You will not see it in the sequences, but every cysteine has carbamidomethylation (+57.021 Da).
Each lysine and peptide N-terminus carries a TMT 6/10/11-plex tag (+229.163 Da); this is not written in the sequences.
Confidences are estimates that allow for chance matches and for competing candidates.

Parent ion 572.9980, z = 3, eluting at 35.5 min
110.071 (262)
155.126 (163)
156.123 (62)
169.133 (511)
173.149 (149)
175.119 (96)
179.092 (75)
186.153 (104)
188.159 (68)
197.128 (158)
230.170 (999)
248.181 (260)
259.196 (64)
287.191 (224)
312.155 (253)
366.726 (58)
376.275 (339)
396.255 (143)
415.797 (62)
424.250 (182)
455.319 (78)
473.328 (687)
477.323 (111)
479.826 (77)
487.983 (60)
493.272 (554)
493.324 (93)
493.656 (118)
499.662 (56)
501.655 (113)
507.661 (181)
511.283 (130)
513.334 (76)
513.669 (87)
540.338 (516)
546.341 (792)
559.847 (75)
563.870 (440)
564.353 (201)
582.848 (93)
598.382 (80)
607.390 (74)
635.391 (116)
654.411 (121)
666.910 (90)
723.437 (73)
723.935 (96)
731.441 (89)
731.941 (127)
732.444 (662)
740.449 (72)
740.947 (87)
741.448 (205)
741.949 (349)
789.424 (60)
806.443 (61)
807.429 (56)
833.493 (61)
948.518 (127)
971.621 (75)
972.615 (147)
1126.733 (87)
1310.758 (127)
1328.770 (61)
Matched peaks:
y1: 376.275
y2: 473.328
y3^2: 415.797
y4^2: 479.826
y6: 1126.733
y6^2: 563.870
b1: 287.191
b2: 424.250
y2-H2O: 455.319
y7-H3PO4^2: 598.382
y8-H3PO4^2: 666.910
b3-H3PO4: 493.272
b6-H3PO4: 789.424
a1: 259.196
a2: 396.255
prec-H3PO4^3: 540.338
int. PAQK: 654.411
H immonium: 110.071
cleaved tag: 230.170
Sequences that fit:
1. GHS(+79.97)PAQKPK (confidence 99%)
Mods: phosphorylation on S3; Matched intensity: 43%; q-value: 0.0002; Protein match: Zinc finger protein 638 (ZNF638, Q14966); Location: 603-611; Neutral mass: 1715.972 Da

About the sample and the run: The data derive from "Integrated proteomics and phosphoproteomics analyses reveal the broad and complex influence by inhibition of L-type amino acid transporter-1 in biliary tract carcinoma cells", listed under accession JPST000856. Sample: Homo sapiens. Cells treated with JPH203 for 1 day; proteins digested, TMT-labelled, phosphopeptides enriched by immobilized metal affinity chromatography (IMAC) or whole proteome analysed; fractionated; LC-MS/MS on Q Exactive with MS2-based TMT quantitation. Recorded for this sample: strain: HuCCT1; material: biliary tract cancer cells; extract: IMAC phosphopeptide enrichment. For digestion, trypsin was used. The spectra were recorded on Q Exactive.